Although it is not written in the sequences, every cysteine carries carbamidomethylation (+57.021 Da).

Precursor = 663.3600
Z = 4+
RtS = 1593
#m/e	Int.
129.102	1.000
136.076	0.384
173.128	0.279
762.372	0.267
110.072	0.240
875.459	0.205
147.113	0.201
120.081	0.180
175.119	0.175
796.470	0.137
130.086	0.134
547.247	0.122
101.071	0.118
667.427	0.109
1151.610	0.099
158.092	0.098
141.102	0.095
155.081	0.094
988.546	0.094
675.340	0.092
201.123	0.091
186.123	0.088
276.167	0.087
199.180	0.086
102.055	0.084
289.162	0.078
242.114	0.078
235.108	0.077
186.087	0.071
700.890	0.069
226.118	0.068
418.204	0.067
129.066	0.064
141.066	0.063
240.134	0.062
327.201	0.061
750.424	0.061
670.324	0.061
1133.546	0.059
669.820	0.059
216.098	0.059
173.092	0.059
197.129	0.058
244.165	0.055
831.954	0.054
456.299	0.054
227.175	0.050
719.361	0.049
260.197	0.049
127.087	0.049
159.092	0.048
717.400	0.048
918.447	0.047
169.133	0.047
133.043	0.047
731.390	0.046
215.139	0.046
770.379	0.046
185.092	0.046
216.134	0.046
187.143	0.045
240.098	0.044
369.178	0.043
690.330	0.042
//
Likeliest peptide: PGSIKPHQKVEAQVYILSKEEGGR, 90%
Molecular formula: C117H192N34O36 | Precursor error: -4.9 ppm | Explained intensity: 38% | Bonds covered: 13 of 23 | Protein match: Elongation factor Tu, mitochondrial (TUFM, P49411) | Taxon: Homo sapiens | Measured neutral mass: 2649.411 Da | Stretches of unproven order: P1-G2, I4-H7, Q8-Q13
Annotation:
m/z 175.119: y1+
m/z 289.162: y3+
m/z 418.204: y4+
m/z 547.247: y5+
m/z 675.340: y6+
m/z 762.372: y7+
m/z 875.459: y8+
m/z 988.546: y9+
m/z 1151.610: y10+
m/z 155.081: b2+
m/z 242.114: b3+
m/z 717.400: b7+
m/z 700.890: b13++
m/z 750.424: b14++
m/z 831.954: b15++
m/z 158.092: y1-NH3+
m/z 127.087: a2+
m/z 101.071: immonium Q
m/z 102.055: immonium E
m/z 110.072: immonium H
m/z 136.076: immonium Y

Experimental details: organism=Homo sapiens. Recorded for this sample: strain: ZR-75-1; material: cultured breast cancer cells; health: breast carcinoma cell line; method: label-free LC-MS/MS, Q Exactive. For digestion, trypsin was used. MS2 fragmentation method: HCD.